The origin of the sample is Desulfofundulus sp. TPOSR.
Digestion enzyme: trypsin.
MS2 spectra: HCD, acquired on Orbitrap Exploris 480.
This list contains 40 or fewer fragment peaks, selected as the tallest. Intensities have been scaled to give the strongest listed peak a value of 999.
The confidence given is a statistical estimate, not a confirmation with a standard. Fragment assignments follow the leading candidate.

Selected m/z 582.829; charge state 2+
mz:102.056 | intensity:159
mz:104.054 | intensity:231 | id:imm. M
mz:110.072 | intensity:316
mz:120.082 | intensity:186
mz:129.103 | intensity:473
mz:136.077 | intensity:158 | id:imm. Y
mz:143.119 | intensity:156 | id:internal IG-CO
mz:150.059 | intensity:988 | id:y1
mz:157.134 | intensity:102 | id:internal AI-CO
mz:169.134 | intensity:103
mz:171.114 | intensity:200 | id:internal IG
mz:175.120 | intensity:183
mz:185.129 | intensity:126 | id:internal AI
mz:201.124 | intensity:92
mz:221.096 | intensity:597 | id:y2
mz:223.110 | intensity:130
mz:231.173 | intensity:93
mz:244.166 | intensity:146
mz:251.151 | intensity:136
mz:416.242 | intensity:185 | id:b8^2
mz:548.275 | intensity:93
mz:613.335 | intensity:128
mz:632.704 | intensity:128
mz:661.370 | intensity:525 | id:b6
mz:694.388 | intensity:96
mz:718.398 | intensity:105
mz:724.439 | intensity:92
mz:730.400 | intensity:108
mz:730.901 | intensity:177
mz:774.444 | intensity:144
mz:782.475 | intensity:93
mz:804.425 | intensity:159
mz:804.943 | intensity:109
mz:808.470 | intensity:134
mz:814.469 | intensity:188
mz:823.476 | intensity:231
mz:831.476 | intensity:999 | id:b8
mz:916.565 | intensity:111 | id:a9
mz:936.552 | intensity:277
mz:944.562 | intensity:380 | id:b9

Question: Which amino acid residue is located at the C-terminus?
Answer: That is methionine (M).

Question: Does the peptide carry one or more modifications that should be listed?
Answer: No, none to report.

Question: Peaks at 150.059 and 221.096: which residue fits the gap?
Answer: Gap 71.037: alanine (A), residue mass 71.037.

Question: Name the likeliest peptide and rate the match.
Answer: KYNAAIIGLAM - firm

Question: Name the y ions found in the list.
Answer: y1 and y2.

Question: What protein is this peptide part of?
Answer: Methyltetrahydrofolate--corrinoid methyltransferase (GFC01_12460, A0A6N7ISZ0, Desulfofundulus thermobenzoicus), residues 116 to 126 (shared; other genes: 1).

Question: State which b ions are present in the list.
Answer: b6, b8 and b9.